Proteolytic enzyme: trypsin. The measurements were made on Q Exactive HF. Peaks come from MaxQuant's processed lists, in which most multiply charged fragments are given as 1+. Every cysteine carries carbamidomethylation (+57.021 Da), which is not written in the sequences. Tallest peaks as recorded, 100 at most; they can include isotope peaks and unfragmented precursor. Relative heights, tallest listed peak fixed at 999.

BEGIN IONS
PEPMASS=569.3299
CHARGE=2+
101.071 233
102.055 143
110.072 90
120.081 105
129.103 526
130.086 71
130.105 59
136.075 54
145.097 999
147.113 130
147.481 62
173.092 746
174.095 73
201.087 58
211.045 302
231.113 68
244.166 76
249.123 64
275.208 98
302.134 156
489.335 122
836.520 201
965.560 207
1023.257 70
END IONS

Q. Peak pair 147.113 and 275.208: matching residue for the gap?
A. Gap 128.095: lysine (K), residue mass 128.095.

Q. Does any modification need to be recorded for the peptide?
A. Negative.

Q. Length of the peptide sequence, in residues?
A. Residue count: 10.

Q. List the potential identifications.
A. TAEFTVTLKK - 99%

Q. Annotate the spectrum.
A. 147.113: y(1); 275.208: y(2); 489.335: y(4); 836.520: y(7); 965.560: y(8); 173.092: b(2); 302.134: b(3); 129.103: y(1)-H2O; 130.086: y(1)-NH3; 145.097: a(2); 201.087: internal AE; 231.113: internal FT-H2O; 249.123: internal FT; 102.055: Imm-E; 120.081: Imm-F; 130.105: y(1)-H2O 13C; 174.095: b(2) 13C

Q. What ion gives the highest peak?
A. m/z: 145.097 | Ion: a(2) | Description: the first 2 residues (TA), charge 1+, minus CO

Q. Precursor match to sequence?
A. m/z calculated: 569.3293. Resulting error: +1.0 ppm.

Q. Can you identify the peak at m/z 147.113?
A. You are looking at y(1) at m/z 147.113, which corresponds to the last residue (K), charge 1+.